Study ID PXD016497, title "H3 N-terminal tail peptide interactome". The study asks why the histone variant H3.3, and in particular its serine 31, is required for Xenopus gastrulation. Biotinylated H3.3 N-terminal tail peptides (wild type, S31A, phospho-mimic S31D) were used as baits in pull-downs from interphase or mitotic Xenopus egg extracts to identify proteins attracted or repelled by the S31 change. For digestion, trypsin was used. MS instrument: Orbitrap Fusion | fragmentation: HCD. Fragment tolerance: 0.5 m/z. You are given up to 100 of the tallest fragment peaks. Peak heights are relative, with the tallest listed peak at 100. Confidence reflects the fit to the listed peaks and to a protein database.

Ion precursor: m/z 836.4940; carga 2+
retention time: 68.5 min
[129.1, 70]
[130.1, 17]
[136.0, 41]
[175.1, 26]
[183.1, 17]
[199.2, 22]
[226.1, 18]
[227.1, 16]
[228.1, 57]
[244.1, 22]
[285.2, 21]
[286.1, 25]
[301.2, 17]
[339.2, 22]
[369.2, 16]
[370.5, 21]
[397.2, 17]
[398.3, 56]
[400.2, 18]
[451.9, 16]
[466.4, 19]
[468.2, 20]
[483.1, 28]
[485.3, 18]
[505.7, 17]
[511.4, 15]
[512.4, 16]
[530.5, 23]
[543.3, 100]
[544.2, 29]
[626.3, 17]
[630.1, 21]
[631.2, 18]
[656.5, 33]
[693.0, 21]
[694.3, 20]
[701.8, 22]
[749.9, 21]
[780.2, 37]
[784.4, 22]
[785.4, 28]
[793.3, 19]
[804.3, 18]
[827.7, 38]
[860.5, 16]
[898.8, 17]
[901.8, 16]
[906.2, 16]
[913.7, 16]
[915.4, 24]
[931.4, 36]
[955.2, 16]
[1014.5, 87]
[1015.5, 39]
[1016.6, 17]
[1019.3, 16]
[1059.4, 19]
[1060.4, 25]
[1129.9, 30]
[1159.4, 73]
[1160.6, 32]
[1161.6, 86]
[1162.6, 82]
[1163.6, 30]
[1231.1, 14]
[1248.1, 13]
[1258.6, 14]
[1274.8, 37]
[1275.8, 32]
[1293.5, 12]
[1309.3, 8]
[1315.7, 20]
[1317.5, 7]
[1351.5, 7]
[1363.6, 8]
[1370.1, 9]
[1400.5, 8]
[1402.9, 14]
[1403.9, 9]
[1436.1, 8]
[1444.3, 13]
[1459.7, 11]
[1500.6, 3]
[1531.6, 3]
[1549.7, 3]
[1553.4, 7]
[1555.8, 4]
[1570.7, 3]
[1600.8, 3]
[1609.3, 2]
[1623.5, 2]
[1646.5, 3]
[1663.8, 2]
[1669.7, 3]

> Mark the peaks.
ion	m/z
y5	543.3
y6 +L	656.5
y7 +K	784.4
y8 +E	913.7
y9 +T	1014.5
y10 +F	1161.6
y11 +I	1274.8
y12 +Q	1402.9
y14++ +GV	780.2
b4	398.3
b5 +I	511.4
b13++ or y12-H2O++	693.0
precursor-H2O++	827.7
y5 iso1	544.2
y9 iso1	1015.5
y11 iso1	1275.8
y12 iso1	1403.9

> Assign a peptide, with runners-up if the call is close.
LGVQIFTEKLPSARL
Chance of being right: 99%

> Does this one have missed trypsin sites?
2, namely after K9 and R14.

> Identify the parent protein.
Dihydroxyacetone phosphate acyltransferase (gnpat.S, A0A8J0VC43), residues 654 to 668; it is shared, with other genes numbering 2.

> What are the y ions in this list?
y5, y6, y7, y8, y9, y10, y11, y12 and y14.